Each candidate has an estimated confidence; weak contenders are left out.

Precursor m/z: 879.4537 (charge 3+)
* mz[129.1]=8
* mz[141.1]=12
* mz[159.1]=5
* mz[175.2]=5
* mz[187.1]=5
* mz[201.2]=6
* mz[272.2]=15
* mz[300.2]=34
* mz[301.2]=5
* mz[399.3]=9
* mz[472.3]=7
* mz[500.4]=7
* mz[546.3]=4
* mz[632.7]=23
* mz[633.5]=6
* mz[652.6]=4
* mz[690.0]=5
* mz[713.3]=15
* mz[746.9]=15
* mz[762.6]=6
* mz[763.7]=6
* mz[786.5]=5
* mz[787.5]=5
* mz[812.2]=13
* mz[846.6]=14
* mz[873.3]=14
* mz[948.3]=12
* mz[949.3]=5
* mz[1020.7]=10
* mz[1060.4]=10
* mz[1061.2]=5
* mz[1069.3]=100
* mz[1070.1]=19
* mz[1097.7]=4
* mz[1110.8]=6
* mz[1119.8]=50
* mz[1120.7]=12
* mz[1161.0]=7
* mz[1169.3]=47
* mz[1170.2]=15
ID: LWVTPSSENPHGATSTVSQGKPSLR [0.90]
PTMs: none
Molecular formula: C114H182N34O38
Share of listed intensity explained: 64%
Backbone bonds with an ion: 8 of 24
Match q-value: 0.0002
Taxon: Mus musculus
Order taken from the database: L1-W2, S6-N9, H11-K21, P22-L24
Interpreted peaks:
- y1 +R, 175.2
- y4 +PSL, 472.3
- y15^2, 763.7
- y16^2 +P, 812.2
- y20^2, 1020.7
- y21^2 +P, 1069.3
- y21^3, 713.3
- y22^2 +T, 1119.8
- y22^3, 746.9
- y23^2 +V, 1169.3
- b2 +LW, 300.2
- b3 +V, 399.3
- b4 +T, 500.4
- y22-18^2, 1110.8
- a2, 272.2
- y21-18^2 or y21-17^2, 1060.4
- imm W, 159.1

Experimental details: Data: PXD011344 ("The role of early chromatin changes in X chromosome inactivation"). The sample material stems from Mus musculus. Recorded for this sample: strain: TX1072 female embryonic stem cell line or derived clone; material: embryonic stem cell nuclear extract; extract: anti-FLAG immunoprecipitation, on-bead digest. The peptides come from proteins digested with trypsin. Spectra from Orbitrap Fusion, fragmentation method HCD. Low-resolution MS/MS; allow 0.5 m/z on fragment masses.